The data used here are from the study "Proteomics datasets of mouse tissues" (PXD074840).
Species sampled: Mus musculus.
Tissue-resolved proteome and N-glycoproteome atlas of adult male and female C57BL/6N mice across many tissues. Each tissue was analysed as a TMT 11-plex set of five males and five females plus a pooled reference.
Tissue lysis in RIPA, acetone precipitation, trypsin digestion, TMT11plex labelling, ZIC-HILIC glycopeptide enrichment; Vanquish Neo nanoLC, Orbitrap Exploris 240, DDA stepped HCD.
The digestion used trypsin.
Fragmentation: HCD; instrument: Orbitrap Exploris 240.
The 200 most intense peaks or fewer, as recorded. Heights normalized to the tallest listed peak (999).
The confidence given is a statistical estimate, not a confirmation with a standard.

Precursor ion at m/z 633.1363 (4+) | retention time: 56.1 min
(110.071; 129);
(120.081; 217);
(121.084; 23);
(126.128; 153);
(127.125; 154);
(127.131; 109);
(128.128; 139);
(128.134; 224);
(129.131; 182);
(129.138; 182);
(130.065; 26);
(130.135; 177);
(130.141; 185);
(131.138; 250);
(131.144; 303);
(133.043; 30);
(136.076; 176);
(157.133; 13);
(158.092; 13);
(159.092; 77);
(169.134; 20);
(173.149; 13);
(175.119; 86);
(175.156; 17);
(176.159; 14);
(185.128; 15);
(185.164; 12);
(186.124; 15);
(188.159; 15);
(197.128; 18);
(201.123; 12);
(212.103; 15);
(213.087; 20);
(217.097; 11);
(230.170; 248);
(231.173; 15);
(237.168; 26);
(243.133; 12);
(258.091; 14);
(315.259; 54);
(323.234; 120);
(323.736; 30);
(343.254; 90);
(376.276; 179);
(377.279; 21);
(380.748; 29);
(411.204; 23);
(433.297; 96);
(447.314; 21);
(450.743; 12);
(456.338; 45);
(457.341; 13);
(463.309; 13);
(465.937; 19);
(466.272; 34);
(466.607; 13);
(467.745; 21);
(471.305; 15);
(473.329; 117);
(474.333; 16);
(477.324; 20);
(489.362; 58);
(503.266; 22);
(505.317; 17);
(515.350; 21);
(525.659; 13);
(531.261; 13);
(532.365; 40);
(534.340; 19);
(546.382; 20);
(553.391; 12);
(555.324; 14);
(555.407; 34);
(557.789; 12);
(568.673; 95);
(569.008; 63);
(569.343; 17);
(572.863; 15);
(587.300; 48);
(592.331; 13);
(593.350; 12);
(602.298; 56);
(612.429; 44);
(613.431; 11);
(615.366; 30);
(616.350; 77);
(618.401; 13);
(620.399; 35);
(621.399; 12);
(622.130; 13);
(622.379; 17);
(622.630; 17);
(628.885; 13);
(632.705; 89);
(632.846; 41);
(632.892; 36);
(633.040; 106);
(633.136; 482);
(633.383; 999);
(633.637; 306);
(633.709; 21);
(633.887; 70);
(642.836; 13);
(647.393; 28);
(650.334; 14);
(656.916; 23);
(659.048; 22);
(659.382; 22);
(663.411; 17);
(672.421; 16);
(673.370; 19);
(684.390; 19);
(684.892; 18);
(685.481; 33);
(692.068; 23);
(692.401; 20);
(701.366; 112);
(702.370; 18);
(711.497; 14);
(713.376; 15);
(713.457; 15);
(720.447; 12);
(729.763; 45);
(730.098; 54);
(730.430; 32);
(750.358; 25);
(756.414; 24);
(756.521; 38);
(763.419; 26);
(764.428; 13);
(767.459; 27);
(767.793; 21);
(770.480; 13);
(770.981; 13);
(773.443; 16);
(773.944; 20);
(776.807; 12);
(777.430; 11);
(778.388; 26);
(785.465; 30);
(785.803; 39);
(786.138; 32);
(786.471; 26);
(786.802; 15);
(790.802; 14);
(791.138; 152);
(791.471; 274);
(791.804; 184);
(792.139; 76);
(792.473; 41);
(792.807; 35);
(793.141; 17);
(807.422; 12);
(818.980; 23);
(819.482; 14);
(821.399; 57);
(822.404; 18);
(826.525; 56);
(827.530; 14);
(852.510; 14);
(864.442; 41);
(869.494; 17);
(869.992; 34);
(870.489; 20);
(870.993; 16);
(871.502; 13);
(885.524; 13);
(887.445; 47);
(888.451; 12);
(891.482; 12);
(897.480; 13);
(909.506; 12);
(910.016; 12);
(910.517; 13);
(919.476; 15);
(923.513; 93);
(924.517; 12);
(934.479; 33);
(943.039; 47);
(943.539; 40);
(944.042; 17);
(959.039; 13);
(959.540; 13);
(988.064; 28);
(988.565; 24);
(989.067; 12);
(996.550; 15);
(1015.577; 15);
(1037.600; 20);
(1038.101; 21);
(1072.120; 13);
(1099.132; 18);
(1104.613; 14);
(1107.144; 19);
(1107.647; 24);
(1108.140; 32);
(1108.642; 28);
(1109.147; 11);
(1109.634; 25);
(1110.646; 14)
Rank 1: [TMT6plex]-LLVGVDEK[TMT6plex]LNTEDIK[TMT6plex]R
Reliability: 99%
PTMs: a TMT 6/10/11-plex tag on the N-terminus, a TMT 6/10/11-plex tag on K8 and a TMT 6/10/11-plex tag on K15; Molecular formula: C104[13C]12H200N25[15N]3O33; Monoisotopic mass: 2528.5146 Da; Share of listed intensity explained: 54%; Backbone bonds with an ion: 13 of 15; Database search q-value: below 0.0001; Protein: ATP-citrate synthase (Acly, Q91V92); Position in protein: 152-167; Species: Mus musculus; Observed mass: 2528.516 Da
Annotated peaks: 126.128 = reporter ion, 127.125 = reporter ion, 127.131 = reporter ion, 128.128 = reporter ion, 128.134 = reporter ion, 129.131 = reporter ion, 129.138 = reporter ion, 130.135 = reporter ion, 130.141 = reporter ion, 131.138 = reporter ion, 131.144 = reporter ion, 158.092 = y1-NH3, 175.119 = y1, 230.170 = tag ion, 231.173 = tag ion 13C, 315.259 = a1, 323.234 = y3(2+), 323.736 = y3(2+) 13C, 343.254 = b1, 380.748 = y4(2+), 456.338 = b2, 457.341 = b2 13C, 515.350 = y2-NH3, 525.659 = y9(3+), 555.407 = b3, 568.673 = y10(3+), 569.008 = y10(3+) 13C, 569.343 = y10(3+) 13C2, 612.429 = b4, 613.431 = b4 13C, 628.885 = parent-NH3(4+), 633.136 = parent(4+), 633.383 = parent(4+) 13C, 633.637 = parent(4+) 13C2, 633.887 = parent(4+) 13C3, 656.916 = b8(2+), 659.048 = y13(3+), 659.382 = y13(3+) 13C, 692.068 = y14(3+), 692.401 = y14(3+) 13C, 711.497 = b5, 713.457 = b9(2+), 729.763 = y15(3+), 730.098 = y15(3+) 13C, 730.430 = y15(3+) 13C2, 770.480 = b10(2+), 770.981 = b10(2+) 13C, 826.525 = b6, 827.530 = b6 13C, 852.510 = y10(2+), 885.524 = b12(2+), 943.039 = b13(2+), 943.539 = b13(2+) 13C, 944.042 = b13(2+) 13C2, 988.064 = y13(2+), 988.565 = y13(2+) 13C, 989.067 = y13(2+) 13C2, 1037.600 = y14(2+), 1038.101 = y14(2+) 13C, 1104.613 = y7